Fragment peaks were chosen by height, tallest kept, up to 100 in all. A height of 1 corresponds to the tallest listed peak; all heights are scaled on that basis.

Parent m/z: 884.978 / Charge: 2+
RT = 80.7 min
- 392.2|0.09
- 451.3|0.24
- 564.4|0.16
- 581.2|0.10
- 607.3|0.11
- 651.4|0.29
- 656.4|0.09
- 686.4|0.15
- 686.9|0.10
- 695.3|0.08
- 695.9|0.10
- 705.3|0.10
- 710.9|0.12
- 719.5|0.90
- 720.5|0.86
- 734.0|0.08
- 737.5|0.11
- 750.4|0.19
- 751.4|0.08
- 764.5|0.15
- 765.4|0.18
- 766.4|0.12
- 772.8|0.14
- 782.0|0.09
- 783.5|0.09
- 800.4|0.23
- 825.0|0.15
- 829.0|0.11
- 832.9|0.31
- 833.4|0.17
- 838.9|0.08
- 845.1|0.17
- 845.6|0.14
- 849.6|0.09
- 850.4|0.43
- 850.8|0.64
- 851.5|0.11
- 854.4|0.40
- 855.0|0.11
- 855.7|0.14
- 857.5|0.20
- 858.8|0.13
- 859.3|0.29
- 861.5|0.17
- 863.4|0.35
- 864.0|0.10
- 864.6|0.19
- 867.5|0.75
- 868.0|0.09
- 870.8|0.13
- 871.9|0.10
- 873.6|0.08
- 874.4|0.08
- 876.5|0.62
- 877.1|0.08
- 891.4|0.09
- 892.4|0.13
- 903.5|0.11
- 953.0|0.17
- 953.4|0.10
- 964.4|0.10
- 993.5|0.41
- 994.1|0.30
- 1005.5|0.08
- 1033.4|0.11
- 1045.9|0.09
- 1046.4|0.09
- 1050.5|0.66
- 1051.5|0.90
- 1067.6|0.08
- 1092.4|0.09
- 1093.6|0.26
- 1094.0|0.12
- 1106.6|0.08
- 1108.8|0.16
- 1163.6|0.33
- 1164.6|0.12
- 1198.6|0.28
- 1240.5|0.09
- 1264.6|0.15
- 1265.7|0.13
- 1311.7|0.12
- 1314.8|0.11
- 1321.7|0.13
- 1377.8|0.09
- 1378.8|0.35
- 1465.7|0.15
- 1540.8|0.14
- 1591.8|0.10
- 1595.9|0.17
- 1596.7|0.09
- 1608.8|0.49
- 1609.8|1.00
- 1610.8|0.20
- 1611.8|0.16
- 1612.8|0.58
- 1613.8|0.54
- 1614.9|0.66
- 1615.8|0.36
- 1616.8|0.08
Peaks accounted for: y7 719.5 | y9 891.4 | y15 1377.8 | b1 392.2 | b4 607.3 | b6 765.4 | b9 1050.5 | y9-H2O 873.6 | y9-NH3 874.4
Sequence: [TMTpro]-SGGTGTLGDFLGGAVR - 90%
Molecular formula: C70[13C]7H126N20[15N]2O25; Theoretical neutral mass: 1767.9440 Da; Matched intensity: 10%; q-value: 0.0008; Protein match: Long-chain-fatty-acid--CoA ligase (KY5_0297c, A0A291Q1D9); Residues: 245-260; Organism: Streptomyces formicae

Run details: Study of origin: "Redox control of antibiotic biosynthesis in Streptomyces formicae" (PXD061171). The sample originates from Streptomyces formicae. For digestion, trypsin was used. Measured on Orbitrap Eclipse (CID). Fragment m/z values are accurate only to about 0.5.